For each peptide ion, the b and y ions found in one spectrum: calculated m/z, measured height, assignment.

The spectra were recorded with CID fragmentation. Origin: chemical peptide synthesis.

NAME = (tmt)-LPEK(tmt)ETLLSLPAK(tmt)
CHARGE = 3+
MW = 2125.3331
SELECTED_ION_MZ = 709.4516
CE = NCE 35
#	m/z	intensity	Ion
1	272.686	20	y3++
2	343.254	140	b1
3	376.276	160	y1
4	447.313	40	y2
5	463.807	10	b4++
6	528.329	60	b5++
7	544.366	999	y3
8	569.350	50	b3
9	578.853	130	b6++
10	635.395	230	b7++
11	657.450	130	y4
12	691.937	290	b8++
13	735.453	629	b9++
14	744.482	210	y5
15	779.503	90	y10++
16	791.995	500	b10++
17	840.521	30	b11++
18	844.024	10	y11++
19	857.566	120	y6
20	876.040	40	b12++
21	892.550	619	y12++
22	970.650	40	y7
23	1071.698	20	y8

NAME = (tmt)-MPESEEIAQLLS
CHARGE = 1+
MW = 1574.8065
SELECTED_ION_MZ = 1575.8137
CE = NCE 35
#	m/z	intensity	Ion
1	587.306	70	b3
2	674.338	30	b4
3	773.440	10	y7
4	803.381	150	b5
5	932.423	430	b6
6	1045.507	480	b7
7	1116.544	390	b8
8	1215.610	40	y11
9	1244.603	909	b9
10	1357.687	999	b10
11	1470.771	869	b11

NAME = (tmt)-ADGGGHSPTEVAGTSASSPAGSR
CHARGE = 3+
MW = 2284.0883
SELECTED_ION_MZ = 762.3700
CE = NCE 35
#	m/z	intensity	Ion
1	301.207	20	b1
2	319.172	20	y3
3	362.682	80	b6++
4	406.198	170	b7++
5	416.234	120	b2
6	454.725	30	b8++
7	473.256	10	b3
8	487.262	270	y5
9	505.249	70	b9++
10	524.755	10	y12++
11	530.277	20	b4
12	569.770	430	b10++
13	574.294	220	y6
14	587.299	80	b5
15	619.304	899	b11++
16	654.823	999	b12++
17	661.326	410	y7
18	683.333	340	b13++
19	689.334	20	y15++
20	724.358	480	b6
21	732.363	370	y8
22	733.857	260	b14++
23	737.860	240	y16++
24	777.373	90	b15++
25	781.376	40	y17++
26	811.390	370	b7
27	812.892	190	b16++
28	819.396	340	y9
29	849.906	10	y18++
30	856.408	220	b17++
31	899.924	60	b18++
32	908.442	10	b8
33	920.443	200	y10
34	935.438	80	y21++
35	977.465	709	y11
36	983.969	60	b20++
37	1012.480	20	b21++
38	1048.502	460	y12
39	1055.996	30	b22++
40	1138.533	10	b10
41	1147.570	120	y13
42	1237.601	20	b11
43	1276.613	30	y14
44	1474.713	50	y16
45	1561.745	10	y17

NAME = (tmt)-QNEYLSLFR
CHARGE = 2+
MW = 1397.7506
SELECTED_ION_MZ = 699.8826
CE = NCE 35
#	m/z	intensity	Ion
1	261.655	30	y4++
2	322.187	110	y2
3	358.229	320	b1
4	435.271	80	y3
5	472.272	240	b2
6	522.303	230	y4
7	601.314	999	b3
8	635.388	380	y5
9	764.378	480	b4
10	798.451	869	y6
11	877.462	569	b5
12	927.493	250	y7
13	964.494	569	b6
14	1041.536	769	y8
15	1077.578	509	b7
16	1224.646	609	b8

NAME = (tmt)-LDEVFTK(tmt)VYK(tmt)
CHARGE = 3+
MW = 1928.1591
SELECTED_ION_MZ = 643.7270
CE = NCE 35
#	m/z	intensity	Ion
1	343.254	120	b1
2	376.276	240	y1
3	458.281	559	b2
4	498.336	150	y4++
5	539.339	390	y2
6	548.860	170	y5++
7	587.324	280	b3
8	622.394	200	y6++
9	646.387	70	b7++
10	671.929	370	y7++
11	686.392	230	b4
12	695.921	220	b8++
13	736.450	999	y8++
14	777.453	230	b9++
15	793.963	589	y9++
16	833.461	100	b5
17	934.508	40	b6
18	995.665	30	y4
19	1096.713	40	y5
20	1243.781	30	y6

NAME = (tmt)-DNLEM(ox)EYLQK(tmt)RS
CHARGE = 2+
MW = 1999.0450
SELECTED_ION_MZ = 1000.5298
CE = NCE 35
#	m/z	intensity	Ion
1	345.197	235	b1
2	459.240	118	b2
3	512.311	29	y6++
4	572.324	147	b3
5	619.409	88	y3
6	650.350	59	y8++
7	701.367	470	b4
8	747.467	176	y4
9	771.413	59	y10++
10	828.435	999	y11++
11	848.402	88	b5
12	860.552	176	y5
13	869.958	88	b10++
14	948.008	705	b11++
15	977.445	235	b6
16	1023.615	441	y6
17	1140.508	59	b7
18	1152.657	147	y7
19	1253.592	118	b8
20	1299.693	176	y8
21	1381.651	59	b9
22	1428.735	59	y9
23	1541.819	29	y10
24	1655.862	88	y11

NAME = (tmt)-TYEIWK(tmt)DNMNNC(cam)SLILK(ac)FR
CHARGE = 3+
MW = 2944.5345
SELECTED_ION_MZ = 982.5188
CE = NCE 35
#	m/z	intensity	Ion
1	303.192	20	y4++
2	322.187	30	y2
3	331.218	80	b1
4	359.734	80	y5++
5	416.276	60	y6++
6	459.792	20	y7++
7	492.293	160	y3
8	494.281	70	b2
9	539.807	40	y8++
10	605.377	200	y4
11	623.324	360	b3
12	640.376	210	b6++
13	653.850	90	y10++
14	697.890	729	b7++
15	718.461	200	y5
16	719.371	160	y11++
17	736.408	350	b4
18	754.911	290	b8++
19	776.392	120	y12++
20	820.431	240	b9++
21	831.545	240	y6
22	833.906	200	y13++
23	877.453	390	b10++
24	918.577	829	y7
25	922.487	450	b5
26	934.474	300	b11++
27	1012.535	210	y14++
28	1014.490	110	b12++
29	1058.006	260	b13++
30	1078.608	210	y8
31	1105.574	519	y15++
32	1114.548	380	b14++
33	1162.116	220	y16++
34	1171.090	230	b15++
35	1192.651	270	y9
36	1226.638	190	y17++
37	1227.632	230	b16++
38	1279.745	80	b6
39	1306.694	270	y10
40	1308.169	250	y18++
41	1312.684	130	b17++
42	1394.772	999	b7
43	1437.734	130	y11
44	1508.815	30	b8
45	1551.777	330	y12
46	1639.855	20	b9
47	1666.804	80	y13
48	1753.898	10	b10
49	1867.941	10	b11